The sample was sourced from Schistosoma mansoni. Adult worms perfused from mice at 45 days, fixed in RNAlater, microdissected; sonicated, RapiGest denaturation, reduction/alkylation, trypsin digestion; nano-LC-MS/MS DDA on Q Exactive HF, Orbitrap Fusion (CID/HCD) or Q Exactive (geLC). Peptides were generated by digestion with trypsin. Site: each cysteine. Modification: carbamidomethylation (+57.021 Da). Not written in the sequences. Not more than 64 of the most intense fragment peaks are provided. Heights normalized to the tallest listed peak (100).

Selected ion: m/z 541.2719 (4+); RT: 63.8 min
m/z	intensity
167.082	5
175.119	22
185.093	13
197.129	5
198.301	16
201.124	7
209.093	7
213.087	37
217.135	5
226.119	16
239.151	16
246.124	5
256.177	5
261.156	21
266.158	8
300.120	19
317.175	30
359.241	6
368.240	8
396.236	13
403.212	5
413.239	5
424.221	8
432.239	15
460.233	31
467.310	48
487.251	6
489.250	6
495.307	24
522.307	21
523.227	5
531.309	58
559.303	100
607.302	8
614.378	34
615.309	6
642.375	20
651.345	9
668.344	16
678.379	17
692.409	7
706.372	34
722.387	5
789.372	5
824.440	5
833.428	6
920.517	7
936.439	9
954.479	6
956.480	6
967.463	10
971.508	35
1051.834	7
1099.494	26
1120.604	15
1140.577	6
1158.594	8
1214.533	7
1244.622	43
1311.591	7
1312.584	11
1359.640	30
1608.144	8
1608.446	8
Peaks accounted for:
239.151 b2-NH3
256.177 b2
261.156 y2
300.120 internal-PDS
396.236 b4-CH4SO
403.212 b3
424.221 y3
432.239 a4
460.233 b4
495.307 b5-CH4SO
531.309 a5
559.303 b5
642.375 b6-CH4SO
668.344 y5
678.379 a6
706.372 b6
789.372 internal-PDSWFR
824.440 y6
954.479 y7-NH3
971.508 y7
1244.622 y9
1359.640 y10
Best hit: VRM[Oxidation]GVFPDSWFRPFYNK
Posterior probability: 0.99
Formula: C103H144N26O24S; Theoretical neutral mass: 2161.0568 Da; Explained intensity: 52%; Backbone bonds with an ion: 12 of 16; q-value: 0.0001; Taxon: Schistosoma mansoni; Neutral mass: 2161.058 Da
Likely co-fragmented peptide: LADLIEMNAEYIAR, 3+, precursor 541.28. Ions: y1 175.119, y3 359.241, b4 413.239, y4 522.307, y5 651.345, y6 722.387, y8 967.463